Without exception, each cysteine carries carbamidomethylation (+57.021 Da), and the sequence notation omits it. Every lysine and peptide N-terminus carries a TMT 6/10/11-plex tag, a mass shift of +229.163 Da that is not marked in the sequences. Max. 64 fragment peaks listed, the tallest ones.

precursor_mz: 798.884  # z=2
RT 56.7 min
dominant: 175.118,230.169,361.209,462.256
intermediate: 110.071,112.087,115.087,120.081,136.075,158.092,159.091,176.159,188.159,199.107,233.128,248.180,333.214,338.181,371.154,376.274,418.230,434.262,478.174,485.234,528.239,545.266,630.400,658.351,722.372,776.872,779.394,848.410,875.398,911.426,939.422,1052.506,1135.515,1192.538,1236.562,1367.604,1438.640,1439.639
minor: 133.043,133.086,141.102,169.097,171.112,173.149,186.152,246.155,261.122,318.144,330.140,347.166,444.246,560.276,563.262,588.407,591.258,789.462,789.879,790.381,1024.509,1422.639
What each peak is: immonium R-NH3 at 112.087; immonium C(cam) at 133.043; immonium Y at 136.075; y1-NH3 at 158.092; int. TP-CO at 171.112; y1 at 175.118; int. TP at 199.107; tag ion at 230.169; int. PY-CO at 233.128; int. PY at 261.122; int. PYG at 318.144; y3-NH3 at 330.140; a1 at 333.214; y3 at 347.166; b1 at 361.209; int. PTGD at 371.154; a2 at 434.262; b2-H2O at 444.246; b2 at 462.256; int. PYGC at 478.174; y5-NH3 at 528.239; y5 at 545.266; int. PYGCL at 591.258; y6 at 658.351; b4 at 722.372; b5 at 779.394; prec-H2O++ at 789.879; prec-H2O++ isotope at 790.381; y8 at 875.398; a6 at 911.426; b6 at 939.422; a7 at 1024.509; b7 at 1052.506; y10 at 1135.515; y11 at 1236.562
Matches:
- MTPYGCLPTGDR [99%]
Modified residues: only the fixed ones
Elemental formula: C65[13C]4H110N17[15N]O21S2
Share of listed intensity explained: 71%
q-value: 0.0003
Measured neutral mass: 1595.753 Da
Order not shown by the fragments: P3-Y4, P8-T9, G10-D11

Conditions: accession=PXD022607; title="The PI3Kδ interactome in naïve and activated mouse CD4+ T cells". Species sampled: Mus musculus. Cleaved with trypsin. Spectra were recorded on Q Exactive Plus using HCD fragmentation.